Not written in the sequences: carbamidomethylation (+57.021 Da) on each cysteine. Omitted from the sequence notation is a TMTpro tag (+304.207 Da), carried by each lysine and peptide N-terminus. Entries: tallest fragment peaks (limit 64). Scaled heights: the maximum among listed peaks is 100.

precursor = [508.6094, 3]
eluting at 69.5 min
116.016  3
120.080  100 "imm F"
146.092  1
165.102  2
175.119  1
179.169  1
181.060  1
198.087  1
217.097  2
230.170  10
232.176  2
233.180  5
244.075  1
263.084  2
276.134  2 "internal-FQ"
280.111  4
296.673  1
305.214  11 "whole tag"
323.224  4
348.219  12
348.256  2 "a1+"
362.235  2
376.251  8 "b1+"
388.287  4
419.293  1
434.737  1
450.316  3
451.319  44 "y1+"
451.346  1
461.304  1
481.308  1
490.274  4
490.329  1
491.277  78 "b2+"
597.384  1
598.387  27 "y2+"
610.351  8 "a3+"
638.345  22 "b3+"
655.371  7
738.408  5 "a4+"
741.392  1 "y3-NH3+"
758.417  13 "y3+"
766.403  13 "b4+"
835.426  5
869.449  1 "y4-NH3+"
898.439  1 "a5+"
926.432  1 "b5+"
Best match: ADFQCFK - 99%
Modified residues: only the fixed ones
Calculated mass: 1522.8099 Da
Matched intensity: 79%
Backbone bonds with an ion: 6 of 6
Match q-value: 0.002
Taxon: Homo sapiens
Neutral mass: 1522.806 Da
Residues the ladder does not order: none

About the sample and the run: Source organism: Homo sapiens. The proteins were cleaved with trypsin. Fragmentation was carried out by HCD, with Orbitrap Exploris 480 as the instrument.